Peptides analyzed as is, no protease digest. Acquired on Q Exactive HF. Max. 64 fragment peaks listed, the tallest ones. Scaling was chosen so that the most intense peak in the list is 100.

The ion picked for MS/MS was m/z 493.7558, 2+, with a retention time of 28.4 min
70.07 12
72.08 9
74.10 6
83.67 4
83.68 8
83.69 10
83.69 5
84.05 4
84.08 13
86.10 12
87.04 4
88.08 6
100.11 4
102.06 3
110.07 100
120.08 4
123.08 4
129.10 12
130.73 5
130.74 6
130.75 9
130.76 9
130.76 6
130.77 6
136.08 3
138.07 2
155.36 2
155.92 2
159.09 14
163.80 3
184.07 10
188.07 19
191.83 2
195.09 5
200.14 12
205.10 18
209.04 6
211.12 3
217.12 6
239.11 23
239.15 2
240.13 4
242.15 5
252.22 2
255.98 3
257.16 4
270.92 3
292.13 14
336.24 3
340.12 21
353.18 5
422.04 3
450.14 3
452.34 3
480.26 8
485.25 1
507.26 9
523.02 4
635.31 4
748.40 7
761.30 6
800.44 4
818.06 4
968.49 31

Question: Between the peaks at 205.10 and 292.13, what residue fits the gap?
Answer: A gap of 87.03 fits serine (S), residue mass 87.03.

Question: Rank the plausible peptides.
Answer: HTIQKSSW (confidence 0.99)

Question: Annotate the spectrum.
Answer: y1 at 205.10, y2 at 292.13, y4 at 507.26, y5 at 635.31, y6 at 748.40, b2 at 239.11, b4 at 480.26, a2 at 211.12, imm. Q-NH3 at 84.05, imm. K-NH3 at 84.08, imm. L/I at 86.10, imm. H at 110.07, imm. W at 159.09

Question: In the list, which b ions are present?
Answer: b2 and b4.

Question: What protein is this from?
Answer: F-box/LRR-repeat protein 3 (FBXL3, Q9UKT7), residues 270 to 277.